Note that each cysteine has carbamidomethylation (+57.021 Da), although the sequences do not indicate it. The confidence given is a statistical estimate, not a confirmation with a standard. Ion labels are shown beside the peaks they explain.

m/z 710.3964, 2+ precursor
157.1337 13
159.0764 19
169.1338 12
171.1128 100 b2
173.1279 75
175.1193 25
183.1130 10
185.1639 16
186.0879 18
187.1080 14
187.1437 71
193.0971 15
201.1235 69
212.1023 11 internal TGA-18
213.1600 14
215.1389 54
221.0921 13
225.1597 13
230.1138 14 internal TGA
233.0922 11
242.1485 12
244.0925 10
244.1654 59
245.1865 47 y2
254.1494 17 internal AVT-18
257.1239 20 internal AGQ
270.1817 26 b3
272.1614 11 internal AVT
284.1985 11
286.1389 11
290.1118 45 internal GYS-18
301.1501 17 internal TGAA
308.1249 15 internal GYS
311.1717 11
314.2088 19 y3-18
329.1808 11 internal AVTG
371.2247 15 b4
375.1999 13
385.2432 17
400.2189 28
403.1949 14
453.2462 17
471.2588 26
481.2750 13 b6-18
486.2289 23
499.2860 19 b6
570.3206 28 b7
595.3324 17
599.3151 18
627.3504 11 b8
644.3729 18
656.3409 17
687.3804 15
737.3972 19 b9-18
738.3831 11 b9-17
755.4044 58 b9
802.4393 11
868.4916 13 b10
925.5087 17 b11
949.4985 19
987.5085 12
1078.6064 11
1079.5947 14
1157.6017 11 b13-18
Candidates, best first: {"VAVTGAAGQIGYSLL": "very high"}
Elemental formula: C64H106N16O20
Calculated mass: 1418.7769 Da
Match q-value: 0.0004
Source protein: Malate dehydrogenase (mdh, Q1LKG0)
Protein positions: 8-22
Taxon: Cupriavidus metallidurans
Measured neutral mass: 1418.778 Da

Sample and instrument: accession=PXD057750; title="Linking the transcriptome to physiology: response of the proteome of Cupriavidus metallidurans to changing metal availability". Species of origin: Cupriavidus metallidurans CH34. Experimental condition: medium: Tris-buffered mineral salt medium with sodium gluconate. Digestion: trypsin. Instrument = Orbitrap Exploris 480; fragmentation = HCD.